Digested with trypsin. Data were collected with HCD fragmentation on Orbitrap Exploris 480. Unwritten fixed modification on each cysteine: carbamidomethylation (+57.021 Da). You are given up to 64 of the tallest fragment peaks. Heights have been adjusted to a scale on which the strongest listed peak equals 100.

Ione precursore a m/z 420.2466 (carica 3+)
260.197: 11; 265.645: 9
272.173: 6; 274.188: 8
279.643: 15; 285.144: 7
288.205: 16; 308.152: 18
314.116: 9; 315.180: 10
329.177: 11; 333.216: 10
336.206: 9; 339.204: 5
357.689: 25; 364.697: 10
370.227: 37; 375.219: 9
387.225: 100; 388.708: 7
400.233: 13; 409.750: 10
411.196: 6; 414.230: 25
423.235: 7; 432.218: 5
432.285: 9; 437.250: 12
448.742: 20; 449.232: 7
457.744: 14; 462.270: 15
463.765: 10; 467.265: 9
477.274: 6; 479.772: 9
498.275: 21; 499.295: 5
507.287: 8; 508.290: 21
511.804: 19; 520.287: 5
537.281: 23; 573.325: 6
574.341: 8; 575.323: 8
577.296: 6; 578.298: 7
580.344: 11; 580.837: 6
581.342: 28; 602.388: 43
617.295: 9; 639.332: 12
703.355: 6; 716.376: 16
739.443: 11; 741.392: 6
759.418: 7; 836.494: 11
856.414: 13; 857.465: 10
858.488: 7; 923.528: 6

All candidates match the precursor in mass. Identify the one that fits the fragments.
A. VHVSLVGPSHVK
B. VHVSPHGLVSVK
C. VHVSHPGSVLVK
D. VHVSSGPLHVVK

Best fit: B
Compare the matched b and y ions: 8 for A, 18 for B, 11 for C and 9 for D.

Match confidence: almost certain, 99%
Ion assignments:
ion	m/z
y(11)^3	387.225
y(6)	602.388
y(7)^2	370.227
b(8)^2	414.230
b(7)^2	357.689
b(10)-18^2	498.275
y(10)^2	511.804
y(9)^2	462.270
b(6)-18	639.332
y(8)	836.494
b(6)^2	329.177
y(7)	739.443
y(11)^2	580.344
y(8)-18^2	409.750
y(3)	333.216
b(9)^2	463.765
b(3)	336.206
y(4)	432.285
b(10)^2	507.287
b(4)	423.235
y(9)	923.528
b(5)	520.287